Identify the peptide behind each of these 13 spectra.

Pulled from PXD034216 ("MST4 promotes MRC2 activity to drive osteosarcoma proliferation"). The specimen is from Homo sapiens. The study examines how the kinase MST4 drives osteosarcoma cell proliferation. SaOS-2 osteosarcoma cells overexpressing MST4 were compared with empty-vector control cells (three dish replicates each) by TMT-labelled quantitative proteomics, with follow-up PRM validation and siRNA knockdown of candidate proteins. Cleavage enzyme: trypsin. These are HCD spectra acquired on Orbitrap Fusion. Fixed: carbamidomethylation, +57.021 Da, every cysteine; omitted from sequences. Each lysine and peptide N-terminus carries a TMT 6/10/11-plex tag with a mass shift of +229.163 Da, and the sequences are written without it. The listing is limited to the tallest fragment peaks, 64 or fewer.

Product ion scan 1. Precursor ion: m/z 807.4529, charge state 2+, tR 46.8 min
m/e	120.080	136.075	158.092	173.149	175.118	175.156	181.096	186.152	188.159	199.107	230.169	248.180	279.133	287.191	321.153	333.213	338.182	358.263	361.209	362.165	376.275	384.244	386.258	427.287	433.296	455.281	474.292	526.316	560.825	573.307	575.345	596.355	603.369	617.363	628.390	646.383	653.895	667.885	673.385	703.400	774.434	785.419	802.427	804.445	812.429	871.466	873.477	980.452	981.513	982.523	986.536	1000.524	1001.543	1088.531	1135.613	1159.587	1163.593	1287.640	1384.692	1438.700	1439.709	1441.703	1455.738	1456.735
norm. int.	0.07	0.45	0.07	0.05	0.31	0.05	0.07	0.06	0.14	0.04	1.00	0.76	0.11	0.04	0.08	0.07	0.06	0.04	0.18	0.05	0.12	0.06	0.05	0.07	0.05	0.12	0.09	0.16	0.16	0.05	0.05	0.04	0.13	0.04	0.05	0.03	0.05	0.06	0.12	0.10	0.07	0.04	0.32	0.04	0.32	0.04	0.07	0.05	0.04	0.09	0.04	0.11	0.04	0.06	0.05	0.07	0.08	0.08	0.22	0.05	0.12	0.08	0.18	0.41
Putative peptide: GVLENEFGYK, 90%
Chemical formula: C69[13C]8H118N14[15N]2O21
Stretches of unproven order: L3-E4, N5-E6, G8-Y9
Explained peaks:
376.275 y1
596.355 y3
287.191 b1
386.258 b2
628.390 b4
871.466 b6
1000.524 b7-H2O
358.263 a2
120.080 immonium F
136.075 immonium Y
230.169 tag ion

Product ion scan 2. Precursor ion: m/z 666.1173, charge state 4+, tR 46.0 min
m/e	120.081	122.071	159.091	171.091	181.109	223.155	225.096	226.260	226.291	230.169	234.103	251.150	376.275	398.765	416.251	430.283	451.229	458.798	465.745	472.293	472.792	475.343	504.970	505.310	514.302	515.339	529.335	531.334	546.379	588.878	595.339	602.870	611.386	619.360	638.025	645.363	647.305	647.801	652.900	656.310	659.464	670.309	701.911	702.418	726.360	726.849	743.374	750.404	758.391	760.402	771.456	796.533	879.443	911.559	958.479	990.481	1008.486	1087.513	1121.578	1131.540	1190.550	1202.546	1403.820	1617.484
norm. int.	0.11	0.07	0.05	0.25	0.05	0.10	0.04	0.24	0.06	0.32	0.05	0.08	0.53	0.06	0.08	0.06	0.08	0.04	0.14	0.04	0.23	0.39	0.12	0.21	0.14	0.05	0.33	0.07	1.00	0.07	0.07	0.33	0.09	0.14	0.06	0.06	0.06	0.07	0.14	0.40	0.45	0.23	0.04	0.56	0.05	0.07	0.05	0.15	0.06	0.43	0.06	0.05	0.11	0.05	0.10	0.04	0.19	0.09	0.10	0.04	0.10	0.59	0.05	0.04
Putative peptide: DKEIIFQAHIEEMNEK, 99%
Chemical formula: C110[13C]12H196N25[15N]3O35S
Stretches of unproven order: D1-E3, Q7-A8, N14-E15
Explained peaks:
376.275 y1
619.360 y3
750.404 y4
879.443 y5
1008.486 y6
1121.578 y7
416.251 b3++
472.792 b4++
529.335 b5++
602.870 b6++
1403.820 b8
702.418 b8++
514.302 b9+++
638.025 b12+++
990.481 y6-H2O
451.229 int AHIE
120.081 immonium F
230.169 tag ion

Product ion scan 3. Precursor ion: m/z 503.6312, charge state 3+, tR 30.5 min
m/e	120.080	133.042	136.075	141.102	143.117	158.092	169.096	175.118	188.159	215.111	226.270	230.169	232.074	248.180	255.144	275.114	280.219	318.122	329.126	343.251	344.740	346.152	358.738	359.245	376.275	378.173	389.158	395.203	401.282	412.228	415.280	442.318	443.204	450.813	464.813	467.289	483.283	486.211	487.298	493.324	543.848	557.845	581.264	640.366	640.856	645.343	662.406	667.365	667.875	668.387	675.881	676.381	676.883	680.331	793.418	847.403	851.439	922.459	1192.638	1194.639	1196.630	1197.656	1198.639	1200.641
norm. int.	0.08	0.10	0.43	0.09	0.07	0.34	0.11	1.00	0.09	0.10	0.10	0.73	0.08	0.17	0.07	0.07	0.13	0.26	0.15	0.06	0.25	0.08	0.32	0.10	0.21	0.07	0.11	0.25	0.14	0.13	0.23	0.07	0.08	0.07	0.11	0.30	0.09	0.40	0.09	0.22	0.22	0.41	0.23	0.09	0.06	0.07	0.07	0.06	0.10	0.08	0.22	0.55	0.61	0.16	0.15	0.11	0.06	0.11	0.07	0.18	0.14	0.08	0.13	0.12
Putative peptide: KELVGEYGR, 99%
Chemical formula: C62[13C]8H115N15[15N]2O19
Stretches of unproven order: Y7-G8
Explained peaks:
175.118 y1
395.203 y3
581.264 y5
680.331 y6
793.418 y7
922.459 y8
358.738 b2++
415.280 b3++
464.813 b4++
493.324 b5++
557.845 b6++
158.092 y1-NH3
215.111 y2-NH3
378.173 y3-NH3
136.075 immonium Y
230.169 tag ion

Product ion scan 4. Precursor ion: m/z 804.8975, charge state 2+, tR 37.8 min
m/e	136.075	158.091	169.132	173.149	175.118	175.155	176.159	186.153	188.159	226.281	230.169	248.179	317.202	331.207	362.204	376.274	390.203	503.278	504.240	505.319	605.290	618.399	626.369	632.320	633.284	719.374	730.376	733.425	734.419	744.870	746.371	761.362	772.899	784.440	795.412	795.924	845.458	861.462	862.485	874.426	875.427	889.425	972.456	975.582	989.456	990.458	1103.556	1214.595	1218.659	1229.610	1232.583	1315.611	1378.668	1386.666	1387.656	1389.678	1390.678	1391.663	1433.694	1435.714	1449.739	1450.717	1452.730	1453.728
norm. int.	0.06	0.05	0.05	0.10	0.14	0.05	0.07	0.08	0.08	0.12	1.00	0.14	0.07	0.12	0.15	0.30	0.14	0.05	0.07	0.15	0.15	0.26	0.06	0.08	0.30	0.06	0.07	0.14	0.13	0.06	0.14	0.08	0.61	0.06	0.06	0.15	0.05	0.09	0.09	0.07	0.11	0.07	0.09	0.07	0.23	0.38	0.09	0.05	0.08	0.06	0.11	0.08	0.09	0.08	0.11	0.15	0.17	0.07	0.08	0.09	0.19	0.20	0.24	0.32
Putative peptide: SWEEQM(+15.99)IEVGR, 90%
Chemical formula: C66[13C]4H110N17[15N]O23S
Stretches of unproven order: M6-E8, V9-G10
Explained peaks:
175.118 y1
331.207 y3
317.202 b1
503.278 b2
632.320 b3
761.362 b4
889.425 b5
158.091 y1-NH3
972.456 b6-CH4SO
772.899 precursor-CH4SO++
230.169 tag ion

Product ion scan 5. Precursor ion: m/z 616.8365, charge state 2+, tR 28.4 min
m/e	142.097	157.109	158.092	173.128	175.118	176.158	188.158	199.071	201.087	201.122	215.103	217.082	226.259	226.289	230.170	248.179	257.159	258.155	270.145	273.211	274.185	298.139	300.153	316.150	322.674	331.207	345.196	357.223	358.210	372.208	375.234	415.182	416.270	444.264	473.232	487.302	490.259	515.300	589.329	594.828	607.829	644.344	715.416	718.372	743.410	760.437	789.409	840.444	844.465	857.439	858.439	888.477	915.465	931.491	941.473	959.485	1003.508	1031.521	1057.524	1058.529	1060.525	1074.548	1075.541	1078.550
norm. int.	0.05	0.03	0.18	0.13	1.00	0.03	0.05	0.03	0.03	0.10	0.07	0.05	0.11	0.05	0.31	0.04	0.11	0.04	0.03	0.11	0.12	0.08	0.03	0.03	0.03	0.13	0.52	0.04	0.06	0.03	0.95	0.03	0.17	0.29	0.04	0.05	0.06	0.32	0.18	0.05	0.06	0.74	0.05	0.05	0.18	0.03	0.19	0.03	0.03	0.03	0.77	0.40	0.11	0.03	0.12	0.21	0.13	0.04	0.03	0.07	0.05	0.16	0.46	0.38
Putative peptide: DVAEVDTVR, 99%
Chemical formula: C49[13C]4H90N13[15N]O19
Stretches of unproven order: none
Explained peaks:
175.118 y1
274.185 y2
375.234 y3
490.259 y4
589.329 y5
718.372 y6
789.409 y7
888.477 y8
345.196 b1
444.264 b2
515.300 b3
644.344 b4
743.410 b5
858.439 b6
959.485 b7
157.109 y1-H2O
158.092 y1-NH3
257.159 y2-NH3
357.223 y3-H2O
358.210 y3-NH3
473.232 y4-NH3
941.473 b7-H2O
416.270 a2
487.302 a3
715.416 a5
931.491 a7
607.829 precursor-H2O++
173.128 int TV-CO
199.071 int DT-H2O
201.087 int AE
201.122 int TV
215.103 int VD
217.082 int DT
298.139 int VDT-H2O
300.153 int VAE
316.150 int VDT
415.182 int AEVD
230.170 tag ion

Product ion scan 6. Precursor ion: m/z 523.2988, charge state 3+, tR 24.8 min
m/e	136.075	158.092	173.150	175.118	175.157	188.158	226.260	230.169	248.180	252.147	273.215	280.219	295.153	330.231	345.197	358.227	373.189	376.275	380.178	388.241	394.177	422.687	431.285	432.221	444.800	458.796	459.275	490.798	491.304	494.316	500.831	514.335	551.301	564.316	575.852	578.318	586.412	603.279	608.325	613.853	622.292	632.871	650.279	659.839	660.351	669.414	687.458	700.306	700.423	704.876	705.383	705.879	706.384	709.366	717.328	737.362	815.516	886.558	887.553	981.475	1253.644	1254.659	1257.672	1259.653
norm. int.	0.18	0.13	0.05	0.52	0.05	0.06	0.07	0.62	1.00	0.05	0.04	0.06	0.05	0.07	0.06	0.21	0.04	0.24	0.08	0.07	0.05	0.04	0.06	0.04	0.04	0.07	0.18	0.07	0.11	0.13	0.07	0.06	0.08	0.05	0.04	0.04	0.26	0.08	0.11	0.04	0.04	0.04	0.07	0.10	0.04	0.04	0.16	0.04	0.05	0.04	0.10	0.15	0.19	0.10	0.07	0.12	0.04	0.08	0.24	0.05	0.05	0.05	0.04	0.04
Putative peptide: KLSEAYNER, 99%
Chemical formula: C63[13C]8H116N16[15N]2O21
Stretches of unproven order: L2-E4
Explained peaks:
175.118 y1
981.475 y8
458.796 b4++
494.316 b5++
575.852 b6++
632.871 b7++
158.092 y1-NH3
136.075 immonium Y
230.169 tag ion

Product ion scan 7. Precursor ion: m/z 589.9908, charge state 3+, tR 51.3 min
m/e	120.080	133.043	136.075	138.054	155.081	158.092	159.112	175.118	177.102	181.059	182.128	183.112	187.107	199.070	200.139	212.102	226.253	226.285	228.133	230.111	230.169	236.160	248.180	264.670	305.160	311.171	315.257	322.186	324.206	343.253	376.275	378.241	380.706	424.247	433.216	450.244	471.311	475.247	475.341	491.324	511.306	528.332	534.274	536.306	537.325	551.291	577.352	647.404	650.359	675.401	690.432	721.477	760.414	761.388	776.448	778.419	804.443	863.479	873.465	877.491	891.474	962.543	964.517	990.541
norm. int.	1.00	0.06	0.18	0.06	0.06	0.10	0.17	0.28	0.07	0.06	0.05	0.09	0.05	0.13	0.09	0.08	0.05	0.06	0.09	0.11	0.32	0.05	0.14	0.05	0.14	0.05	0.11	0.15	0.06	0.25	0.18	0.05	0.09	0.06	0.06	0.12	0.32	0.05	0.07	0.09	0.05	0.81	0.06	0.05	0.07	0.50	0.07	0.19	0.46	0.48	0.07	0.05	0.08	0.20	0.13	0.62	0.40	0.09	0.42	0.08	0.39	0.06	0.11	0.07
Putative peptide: IQGFESVQVTQFR, 99%
Chemical formula: C77[13C]4H127N20[15N]O23
Stretches of unproven order: none
Explained peaks:
175.118 y1
322.186 y2
450.244 y3
551.291 y4
650.359 y5
778.419 y6
877.491 y7
964.517 y8
343.253 b1
471.311 b2
528.332 b3
675.401 b4
804.443 b5
891.474 b6
990.541 b7
158.092 y1-NH3
305.160 y2-NH3
433.216 y3-NH3
760.414 y6-H2O
761.388 y6-NH3
380.706 y6-H2O++
511.306 b3-NH3
873.465 b6-H2O
315.257 a1
647.404 a4
776.448 a5
863.479 a6
962.543 a7
159.112 int SV-CO
187.107 int SV
200.139 int VQ-CO
212.102 int TQ-H2O
228.133 int VQ
230.111 int TQ
120.080 immonium F
230.169 tag ion

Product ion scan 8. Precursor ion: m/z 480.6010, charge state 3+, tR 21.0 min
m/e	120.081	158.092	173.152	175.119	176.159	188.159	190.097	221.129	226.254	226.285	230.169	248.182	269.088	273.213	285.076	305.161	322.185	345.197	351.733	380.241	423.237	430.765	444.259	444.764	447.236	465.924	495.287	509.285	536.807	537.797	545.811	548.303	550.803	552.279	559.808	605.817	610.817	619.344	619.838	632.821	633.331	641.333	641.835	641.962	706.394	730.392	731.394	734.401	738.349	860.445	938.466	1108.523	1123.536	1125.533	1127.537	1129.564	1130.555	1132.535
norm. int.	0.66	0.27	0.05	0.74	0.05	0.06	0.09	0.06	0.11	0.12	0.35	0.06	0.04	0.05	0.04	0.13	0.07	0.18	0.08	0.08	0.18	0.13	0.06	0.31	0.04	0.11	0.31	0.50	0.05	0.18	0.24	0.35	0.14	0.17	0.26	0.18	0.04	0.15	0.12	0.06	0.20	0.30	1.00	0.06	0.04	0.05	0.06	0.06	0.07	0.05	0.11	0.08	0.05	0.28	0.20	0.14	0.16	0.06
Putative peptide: DKGEETFR, 99%
Chemical formula: C57[13C]8H104N14[15N]2O20
Stretches of unproven order: none
Explained peaks:
175.119 y1
322.185 y2
423.237 y3
552.279 y4
738.349 y6
548.303 y7++
345.197 b1
351.733 b2++
380.241 b3++
444.764 b4++
509.285 b5++
559.808 b6++
158.092 y1-NH3
305.161 y2-NH3
550.803 b6-H2O++
120.081 immonium F
230.169 tag ion

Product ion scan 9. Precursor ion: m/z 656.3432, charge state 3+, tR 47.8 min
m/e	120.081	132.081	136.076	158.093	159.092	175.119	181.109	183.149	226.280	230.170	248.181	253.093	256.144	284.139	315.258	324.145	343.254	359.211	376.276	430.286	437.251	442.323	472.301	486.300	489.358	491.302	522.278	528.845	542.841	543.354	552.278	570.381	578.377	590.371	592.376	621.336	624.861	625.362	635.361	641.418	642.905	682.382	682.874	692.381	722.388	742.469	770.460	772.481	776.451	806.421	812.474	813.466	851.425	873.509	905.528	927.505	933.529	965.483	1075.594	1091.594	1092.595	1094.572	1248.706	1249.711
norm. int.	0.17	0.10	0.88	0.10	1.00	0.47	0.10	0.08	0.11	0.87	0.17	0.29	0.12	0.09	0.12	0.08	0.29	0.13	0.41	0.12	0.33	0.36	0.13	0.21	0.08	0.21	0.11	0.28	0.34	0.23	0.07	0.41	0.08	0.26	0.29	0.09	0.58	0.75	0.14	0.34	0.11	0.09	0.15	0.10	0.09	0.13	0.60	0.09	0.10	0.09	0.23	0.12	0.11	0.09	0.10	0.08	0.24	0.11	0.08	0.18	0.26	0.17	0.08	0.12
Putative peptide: EYLSENEPWVDK, 99%
Chemical formula: C84[13C]8H137N17[15N]2O28
Stretches of unproven order: none
Explained peaks:
376.276 y1
491.302 y2
590.371 y3
776.451 y4
873.509 y5
437.251 y5++
359.211 b1
522.278 b2
635.361 b3
722.388 b4
851.425 b5
965.483 b6
136.076 immonium Y
159.092 immonium W
230.170 tag ion

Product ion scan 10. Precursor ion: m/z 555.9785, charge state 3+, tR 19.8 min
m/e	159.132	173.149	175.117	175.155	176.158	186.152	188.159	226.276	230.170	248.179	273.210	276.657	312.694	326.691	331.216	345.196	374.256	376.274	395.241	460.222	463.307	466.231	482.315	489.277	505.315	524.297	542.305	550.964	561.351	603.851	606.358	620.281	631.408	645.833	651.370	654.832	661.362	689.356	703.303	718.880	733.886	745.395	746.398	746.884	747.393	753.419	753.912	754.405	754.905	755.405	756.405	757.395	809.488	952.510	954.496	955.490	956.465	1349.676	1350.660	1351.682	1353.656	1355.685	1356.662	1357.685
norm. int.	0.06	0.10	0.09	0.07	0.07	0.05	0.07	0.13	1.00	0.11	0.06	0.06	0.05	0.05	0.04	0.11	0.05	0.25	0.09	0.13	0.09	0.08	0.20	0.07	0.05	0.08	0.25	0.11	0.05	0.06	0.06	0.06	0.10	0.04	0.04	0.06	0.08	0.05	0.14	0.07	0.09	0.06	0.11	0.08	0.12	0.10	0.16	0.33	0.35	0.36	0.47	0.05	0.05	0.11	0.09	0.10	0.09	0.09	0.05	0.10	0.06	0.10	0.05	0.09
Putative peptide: DDQDKTEK, 90%
Chemical formula: C62[13C]12H123N14[15N]3O25
Stretches of unproven order: Q3-D4
Explained peaks:
376.274 y1
505.315 y2
606.358 y3
482.315 y4++
603.851 y6++
661.362 y7++
345.196 b1
460.222 b2
703.303 b4
645.833 b7++
230.170 tag ion

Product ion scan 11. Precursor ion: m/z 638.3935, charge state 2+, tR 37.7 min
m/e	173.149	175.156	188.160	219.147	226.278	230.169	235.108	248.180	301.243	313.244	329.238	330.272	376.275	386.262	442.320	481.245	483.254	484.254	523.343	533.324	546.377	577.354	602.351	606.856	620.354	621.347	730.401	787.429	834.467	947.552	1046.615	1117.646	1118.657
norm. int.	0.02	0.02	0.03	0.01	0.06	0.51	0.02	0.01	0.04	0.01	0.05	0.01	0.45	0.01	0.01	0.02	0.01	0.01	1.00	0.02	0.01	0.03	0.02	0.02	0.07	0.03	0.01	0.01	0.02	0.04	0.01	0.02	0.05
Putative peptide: VLCQGLK, 99%
Chemical formula: C51[13C]8H104N12[15N]2O14S
Stretches of unproven order: none
Explained peaks:
376.275 y1
546.377 y3
834.467 y5
947.552 y6
329.238 b1
442.320 b2
602.351 b3
730.401 b4
787.429 b5
301.243 a1
230.169 tag ion

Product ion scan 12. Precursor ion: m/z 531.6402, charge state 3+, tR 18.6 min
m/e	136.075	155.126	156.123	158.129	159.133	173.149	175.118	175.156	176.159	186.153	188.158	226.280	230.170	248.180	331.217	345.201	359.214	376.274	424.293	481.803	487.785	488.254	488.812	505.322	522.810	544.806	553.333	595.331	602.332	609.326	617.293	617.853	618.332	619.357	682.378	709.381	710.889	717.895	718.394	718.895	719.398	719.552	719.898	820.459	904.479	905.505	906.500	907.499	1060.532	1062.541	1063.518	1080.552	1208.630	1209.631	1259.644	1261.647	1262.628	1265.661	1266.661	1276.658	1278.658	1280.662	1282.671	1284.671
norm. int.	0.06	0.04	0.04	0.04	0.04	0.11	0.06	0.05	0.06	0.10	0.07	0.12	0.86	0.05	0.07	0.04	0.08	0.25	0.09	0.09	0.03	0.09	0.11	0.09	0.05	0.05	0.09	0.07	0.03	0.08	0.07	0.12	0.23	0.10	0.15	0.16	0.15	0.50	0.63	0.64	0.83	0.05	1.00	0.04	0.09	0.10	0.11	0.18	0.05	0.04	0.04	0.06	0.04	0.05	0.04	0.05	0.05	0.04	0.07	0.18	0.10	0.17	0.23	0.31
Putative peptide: EEEKNEK, 90%
Chemical formula: C60[13C]12H120N13[15N]3O23
Stretches of unproven order: none
Explained peaks:
376.274 y1
505.322 y2
619.357 y3
488.812 y4++
553.333 y5++
617.853 y6++
359.214 b1
488.254 b2
617.293 b3
487.785 b4++
544.806 b5++
609.326 b6++
602.332 y3-NH3
331.217 a1
230.170 tag ion

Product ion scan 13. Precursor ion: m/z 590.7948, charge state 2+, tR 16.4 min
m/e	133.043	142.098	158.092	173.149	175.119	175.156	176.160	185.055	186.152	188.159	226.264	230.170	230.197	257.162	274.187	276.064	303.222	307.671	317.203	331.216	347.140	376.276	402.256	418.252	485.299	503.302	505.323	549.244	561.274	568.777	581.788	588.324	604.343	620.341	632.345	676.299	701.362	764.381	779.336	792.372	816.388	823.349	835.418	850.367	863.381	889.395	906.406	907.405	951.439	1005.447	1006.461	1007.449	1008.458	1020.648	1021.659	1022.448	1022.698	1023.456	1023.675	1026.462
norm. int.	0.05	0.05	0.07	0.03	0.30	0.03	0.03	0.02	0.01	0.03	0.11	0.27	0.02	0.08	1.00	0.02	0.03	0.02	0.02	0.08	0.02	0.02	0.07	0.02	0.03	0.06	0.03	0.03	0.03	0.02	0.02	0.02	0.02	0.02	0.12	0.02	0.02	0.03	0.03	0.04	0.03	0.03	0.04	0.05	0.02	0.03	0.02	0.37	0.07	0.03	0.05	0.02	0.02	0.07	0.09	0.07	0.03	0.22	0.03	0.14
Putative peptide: TATECDVR, 99%
Chemical formula: C44[13C]4H82N13[15N]O18S
Stretches of unproven order: none
Explained peaks:
175.119 y1
274.187 y2
549.244 y4
779.336 y6
850.367 y7
331.216 b1
402.256 b2
503.302 b3
632.345 b4
792.372 b5
907.405 b6
1006.461 b7
158.092 y1-NH3
257.162 y2-NH3
485.299 b3-H2O
889.395 b6-H2O
303.222 a1
764.381 a5
581.788 precursor-H2O++
276.064 int CD
133.043 immonium C(cam)
230.170 tag ion